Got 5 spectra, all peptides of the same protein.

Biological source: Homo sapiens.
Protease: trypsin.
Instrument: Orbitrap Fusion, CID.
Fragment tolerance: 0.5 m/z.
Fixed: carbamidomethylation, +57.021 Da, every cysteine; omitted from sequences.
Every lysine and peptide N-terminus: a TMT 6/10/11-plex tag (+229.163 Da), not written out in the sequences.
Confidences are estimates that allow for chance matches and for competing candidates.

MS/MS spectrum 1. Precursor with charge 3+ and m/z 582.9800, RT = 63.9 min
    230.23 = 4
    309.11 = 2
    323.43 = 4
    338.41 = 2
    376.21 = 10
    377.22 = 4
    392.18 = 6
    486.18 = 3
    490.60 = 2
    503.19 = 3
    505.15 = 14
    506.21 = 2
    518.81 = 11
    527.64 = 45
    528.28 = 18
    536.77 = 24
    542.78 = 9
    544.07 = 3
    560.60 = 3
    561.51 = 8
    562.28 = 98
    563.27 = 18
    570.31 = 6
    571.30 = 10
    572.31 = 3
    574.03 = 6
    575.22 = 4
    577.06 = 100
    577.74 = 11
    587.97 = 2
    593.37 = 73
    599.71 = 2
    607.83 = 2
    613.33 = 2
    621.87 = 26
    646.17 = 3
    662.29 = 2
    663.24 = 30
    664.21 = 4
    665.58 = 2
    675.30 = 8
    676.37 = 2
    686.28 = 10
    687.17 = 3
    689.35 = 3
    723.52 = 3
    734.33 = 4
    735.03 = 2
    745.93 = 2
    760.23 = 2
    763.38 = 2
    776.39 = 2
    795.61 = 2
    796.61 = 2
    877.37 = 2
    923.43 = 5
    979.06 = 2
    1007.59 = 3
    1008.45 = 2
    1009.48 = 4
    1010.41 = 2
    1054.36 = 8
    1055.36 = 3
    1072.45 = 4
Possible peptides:
1. CICPPNTIGEK, probability 0.99
Fragment assignments: precursor-H2O 3+ = 577.06, y3 = 562.28, b8 2+ = 593.37, b7-H2O 2+ = 527.64, b3 = 663.24, b9 2+ = 621.87, b7 2+ = 536.77, y3 M+1 = 563.27, y2 = 505.15, b10 2+ = 686.28, y1 = 376.21, y8 2+ = 542.78, y4 = 675.30, b3 M+1 = 664.21, b7 = 1072.45, b2 = 503.19, y5 = 776.39, y4 M+1 = 676.37, y2 M+1 = 506.21

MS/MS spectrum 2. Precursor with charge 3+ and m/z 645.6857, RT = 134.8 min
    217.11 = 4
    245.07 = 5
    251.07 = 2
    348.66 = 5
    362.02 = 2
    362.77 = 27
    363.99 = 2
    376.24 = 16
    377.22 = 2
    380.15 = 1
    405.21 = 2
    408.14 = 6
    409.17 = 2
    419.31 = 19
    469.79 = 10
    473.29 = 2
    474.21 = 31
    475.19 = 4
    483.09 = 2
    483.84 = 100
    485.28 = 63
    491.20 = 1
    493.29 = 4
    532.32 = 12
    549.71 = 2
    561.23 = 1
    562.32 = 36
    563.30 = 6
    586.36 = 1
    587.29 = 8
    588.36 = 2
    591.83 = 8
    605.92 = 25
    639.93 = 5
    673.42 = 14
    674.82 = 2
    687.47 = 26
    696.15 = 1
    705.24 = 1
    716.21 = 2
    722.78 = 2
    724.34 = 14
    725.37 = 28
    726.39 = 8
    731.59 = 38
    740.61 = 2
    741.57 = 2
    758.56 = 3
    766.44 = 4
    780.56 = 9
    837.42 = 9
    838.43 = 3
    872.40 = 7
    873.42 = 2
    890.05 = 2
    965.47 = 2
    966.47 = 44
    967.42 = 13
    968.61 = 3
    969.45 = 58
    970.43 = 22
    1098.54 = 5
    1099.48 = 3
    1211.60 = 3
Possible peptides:
1. EDLHLEPFYWK, probability 0.99
Fragment assignments: b6 2+ = 483.84, y5 2+ = 485.28, y5 = 969.45, b6 = 966.47, y9 2+ = 731.59, y2 = 562.32, b2 = 474.21, y3 = 725.37, b4 2+ = 362.77, b9 2+ = 687.47, b8 2+ = 605.92, y5 M+1 = 970.43, b5 2+ = 419.31, y1 = 376.24, b4 = 724.34, b6 M+1 = 967.42, b7 2+ = 532.32, b10 2+ = 780.56, b5 = 837.42, b3 = 587.29, y3 M+1 = 726.39, y4 = 872.40, y2 M+1 = 563.30, y6 = 1098.54, b2 M+1 = 475.19, y6 M+1 = 1099.48, b5 M+1 = 838.43, y7 = 1211.60, y1 M+1 = 377.22, y8 2+ = 674.82, b3 M+1 = 588.36, y4 M+1 = 873.42

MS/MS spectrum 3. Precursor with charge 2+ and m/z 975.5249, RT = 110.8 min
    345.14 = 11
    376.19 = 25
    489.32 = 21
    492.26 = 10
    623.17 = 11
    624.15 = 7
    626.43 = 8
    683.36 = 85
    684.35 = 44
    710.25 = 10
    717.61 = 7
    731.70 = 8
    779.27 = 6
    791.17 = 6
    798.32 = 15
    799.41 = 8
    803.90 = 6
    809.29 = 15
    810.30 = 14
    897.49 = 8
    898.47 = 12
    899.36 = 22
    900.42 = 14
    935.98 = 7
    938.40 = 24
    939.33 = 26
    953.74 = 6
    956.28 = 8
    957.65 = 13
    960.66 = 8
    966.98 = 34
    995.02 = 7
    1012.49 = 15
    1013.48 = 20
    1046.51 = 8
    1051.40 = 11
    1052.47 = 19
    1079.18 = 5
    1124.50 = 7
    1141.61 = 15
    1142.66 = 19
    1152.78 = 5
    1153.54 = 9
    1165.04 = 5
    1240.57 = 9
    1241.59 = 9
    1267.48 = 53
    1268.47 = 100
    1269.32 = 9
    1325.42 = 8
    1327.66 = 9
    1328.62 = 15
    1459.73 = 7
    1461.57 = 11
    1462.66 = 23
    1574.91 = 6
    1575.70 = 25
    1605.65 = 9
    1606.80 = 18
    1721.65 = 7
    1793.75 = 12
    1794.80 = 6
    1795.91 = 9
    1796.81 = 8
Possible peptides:
1. DFMSVELTDGHIK, probability 0.99
Fragment assignments: y4 = 683.36, b9 = 1267.48, y4 M+1 = 684.35, y1 = 376.19, b6 = 938.40, y6 = 899.36, y2 = 489.32, b5 = 809.29, y7 = 1012.49, y8 = 1141.61, y5 = 798.32, y6 M+1 = 900.42, b11 = 1461.57, b1 = 345.14, b3 = 623.17, b7 = 1051.40, b4 = 710.25, b2 = 492.26, y10 = 1327.66, y9 = 1240.57, y12 = 1605.65, y9 M+1 = 1241.59, y5 M+1 = 799.41, y3 = 626.43, b5-H2O = 791.17

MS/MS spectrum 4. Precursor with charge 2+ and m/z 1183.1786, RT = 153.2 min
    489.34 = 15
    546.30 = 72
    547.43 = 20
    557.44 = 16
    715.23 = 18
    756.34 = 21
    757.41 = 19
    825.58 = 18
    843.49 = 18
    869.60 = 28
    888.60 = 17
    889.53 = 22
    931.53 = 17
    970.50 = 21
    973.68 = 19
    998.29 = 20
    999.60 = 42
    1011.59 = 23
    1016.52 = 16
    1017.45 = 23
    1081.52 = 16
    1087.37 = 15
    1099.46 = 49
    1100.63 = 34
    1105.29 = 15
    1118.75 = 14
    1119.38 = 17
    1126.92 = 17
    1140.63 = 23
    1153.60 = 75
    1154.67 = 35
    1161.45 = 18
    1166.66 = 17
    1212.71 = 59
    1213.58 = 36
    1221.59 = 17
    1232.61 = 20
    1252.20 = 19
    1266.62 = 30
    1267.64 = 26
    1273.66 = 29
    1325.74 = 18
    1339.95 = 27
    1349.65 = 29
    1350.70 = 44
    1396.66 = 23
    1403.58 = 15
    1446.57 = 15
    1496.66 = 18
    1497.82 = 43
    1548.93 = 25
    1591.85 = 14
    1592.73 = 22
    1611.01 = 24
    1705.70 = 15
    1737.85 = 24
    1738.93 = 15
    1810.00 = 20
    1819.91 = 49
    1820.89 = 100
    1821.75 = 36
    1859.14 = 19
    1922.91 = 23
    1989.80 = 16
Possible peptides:
1. DVLAQITELHQNLDGLK, probability 0.99
Fragment assignments: y8 = 1153.60, y3 = 546.30, b9 = 1212.71, b8 = 1099.46, b14 = 1819.91, b9 M+1 = 1213.58, y8 M+1 = 1154.67, b8 M+1 = 1100.63, y9 = 1266.62, b10 = 1349.65, b6 or y13 2+ = 869.60, y9 M+1 = 1267.64, y13 = 1737.85, b7 = 970.50, b5 = 756.34, y3 M+1 = 547.43, y11 = 1496.66, y6 = 888.60, b8-H2O = 1081.52, y7 = 1016.52, y13 M+1 = 1738.93, y2 = 489.34, b12 or y12-H2O = 1591.85

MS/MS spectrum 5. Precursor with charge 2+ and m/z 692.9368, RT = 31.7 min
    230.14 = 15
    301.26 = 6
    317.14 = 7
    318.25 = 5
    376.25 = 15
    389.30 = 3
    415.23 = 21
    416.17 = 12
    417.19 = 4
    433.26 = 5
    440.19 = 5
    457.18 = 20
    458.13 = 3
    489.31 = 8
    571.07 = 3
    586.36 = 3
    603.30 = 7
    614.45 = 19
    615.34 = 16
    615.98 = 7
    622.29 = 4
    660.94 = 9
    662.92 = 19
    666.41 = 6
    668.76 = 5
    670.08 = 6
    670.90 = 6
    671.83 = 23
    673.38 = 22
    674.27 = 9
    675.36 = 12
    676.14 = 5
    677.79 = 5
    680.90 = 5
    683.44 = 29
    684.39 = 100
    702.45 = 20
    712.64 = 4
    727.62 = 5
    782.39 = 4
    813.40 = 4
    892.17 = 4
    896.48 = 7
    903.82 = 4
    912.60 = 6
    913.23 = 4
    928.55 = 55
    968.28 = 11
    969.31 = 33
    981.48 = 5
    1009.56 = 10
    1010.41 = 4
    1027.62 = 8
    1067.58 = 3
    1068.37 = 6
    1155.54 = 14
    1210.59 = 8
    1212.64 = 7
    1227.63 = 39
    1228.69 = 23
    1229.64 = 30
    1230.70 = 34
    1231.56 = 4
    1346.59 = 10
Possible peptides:
1. ARPEVNLK, probability 0.99
Fragment assignments: precursor-H2O 2+ = 684.39, y6 = 928.55, b4 = 683.44, b2 = 457.18, y4 = 702.45, y1 = 376.25, b7 = 1009.56, y2 = 489.31, b6 = 896.48, y3 = 603.30, b1 = 301.26, b4-NH3 = 666.41, b2-NH3 = 440.19, b7 M+1 = 1010.41, y5-H2O = 813.40, b5 = 782.39, y7-NH3 = 1067.58, b2 M+1 = 458.13, y3-NH3 = 586.36

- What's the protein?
  Laminin subunit alpha-2 (LAMA2, P24043).